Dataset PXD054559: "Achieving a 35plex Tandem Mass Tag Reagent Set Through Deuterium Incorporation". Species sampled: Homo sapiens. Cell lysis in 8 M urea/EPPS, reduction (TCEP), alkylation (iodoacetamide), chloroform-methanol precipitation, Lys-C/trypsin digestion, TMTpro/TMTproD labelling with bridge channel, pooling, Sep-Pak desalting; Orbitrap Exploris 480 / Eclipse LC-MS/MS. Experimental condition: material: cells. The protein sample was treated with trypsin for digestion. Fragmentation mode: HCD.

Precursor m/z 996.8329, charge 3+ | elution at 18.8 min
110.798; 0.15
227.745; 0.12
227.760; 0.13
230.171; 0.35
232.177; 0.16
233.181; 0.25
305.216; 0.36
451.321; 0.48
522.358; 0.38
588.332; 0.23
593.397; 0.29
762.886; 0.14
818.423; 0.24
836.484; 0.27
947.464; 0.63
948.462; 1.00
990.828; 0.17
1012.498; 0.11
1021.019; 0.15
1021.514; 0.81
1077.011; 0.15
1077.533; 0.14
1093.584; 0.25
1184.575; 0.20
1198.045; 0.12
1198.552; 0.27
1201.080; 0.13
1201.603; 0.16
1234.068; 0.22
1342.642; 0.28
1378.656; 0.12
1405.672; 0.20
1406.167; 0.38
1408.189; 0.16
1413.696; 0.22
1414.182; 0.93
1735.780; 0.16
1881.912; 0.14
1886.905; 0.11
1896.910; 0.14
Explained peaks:
* 305.216 = tag ion
* 451.321 = y1
* 522.358 = y2
* 588.332 = b3
* 593.397 = y3
* 818.423 = b5
* 836.484 = y6
* 947.464 = b6
* 948.462 = b14++
* 990.828 = prec-H2O+++
* 1021.514 = y16++
* 1077.011 = b16++
* 1077.533 = y17-NH3++
* 1093.584 = y8
* 1198.552 = b19++
* 1201.080 = y19++
* 1234.068 = b20++
Ranking:
  (+304.21)-PGETEEPRPPEQ(+0.98)QDQEGGEAAK(+304.21)	20%
  (+304.21)-PGETEEPRPPEQQ(+0.98)DQEGGEAAK(+304.21)	15%
  (+304.21)-PGETEEPR(+0.98)PPEQQDQEGGEAAK(+304.21)	10%
Positional isomers that this scan does not fully resolve.
Observed mass: 2987.477 Da